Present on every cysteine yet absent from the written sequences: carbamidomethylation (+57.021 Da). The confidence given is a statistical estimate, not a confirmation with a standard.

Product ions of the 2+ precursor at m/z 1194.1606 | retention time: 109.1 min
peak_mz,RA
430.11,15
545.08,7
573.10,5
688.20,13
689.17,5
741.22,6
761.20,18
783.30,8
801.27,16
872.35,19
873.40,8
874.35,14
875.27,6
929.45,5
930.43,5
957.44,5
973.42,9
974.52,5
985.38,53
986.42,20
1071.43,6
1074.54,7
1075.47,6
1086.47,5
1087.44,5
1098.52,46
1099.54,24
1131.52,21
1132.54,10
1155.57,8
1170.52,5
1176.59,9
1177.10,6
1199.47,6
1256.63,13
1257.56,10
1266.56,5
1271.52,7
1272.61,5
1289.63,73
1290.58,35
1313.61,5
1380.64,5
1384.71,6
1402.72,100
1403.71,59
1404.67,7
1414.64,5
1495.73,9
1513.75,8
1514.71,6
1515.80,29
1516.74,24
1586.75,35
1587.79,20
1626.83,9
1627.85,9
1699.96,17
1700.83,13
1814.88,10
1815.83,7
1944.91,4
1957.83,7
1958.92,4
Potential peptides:
#1 KAMLEDIAILTGGTVISEDLGIK, probability 0.99
PTMs: none
Elemental formula: C105H183N25O35S
Mass error: +1.6 ppm
Share of listed intensity explained: 91%
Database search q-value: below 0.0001
Neutral mass: 2386.307 Da
Residues the ladder does not order: K1-E5, S17-D19, L20-K23
Peak labels: 430.11 y4 | 761.20 y7 | 874.35 y8 | 973.42 y9 | 1074.54 y10 | 1131.52 y11 | 1289.63 y13 | 1402.72 y14 | 1515.80 y15 | 1586.75 y16 | 1699.96 y17 | 1814.88 y18 | 573.10 b5 | 688.20 b6 | 801.27 b7 | 872.35 b8 | 985.38 b9 | 1098.52 b10 | 1199.47 b11 | 1256.63 b12 | 1313.61 b13 | 1414.64 b14 | 1513.75 b15 | 1626.83 b16 | 1957.83 b19 | 1170.52 y12-H2O | 1271.52 y13-H2O | 1384.71 y14-H2O | 783.30 b7-H2O | 1495.73 b15-H2O | 957.44 a9 | 689.17 b6+i | 873.40 b8+i | 875.27 y8+i | 974.52 y9+i | 986.42 b9+i | 1075.47 y10+i | 1099.54 b10+i | 1132.54 y11+i | 1257.56 b12+i | 1290.58 y13+i | 1403.71 y14+i | 1514.71 b15+i | 1516.74 y15+i | 1587.79 y16+i | 1627.85 b16+i | 1700.83 y17+i | 1815.83 y18+i | 1958.92 b19+i

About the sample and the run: The sample was obtained from Rhizobium cf. leguminosarum. The sample: material: whole cell lysate; treatment: sulfoquinovose. Proteolysis was carried out with trypsin. The instrument in this experiment was LTQ Orbitrap Elite; ions were fragmented by CID. MS2 resolution: low (0.5 m/z tolerance).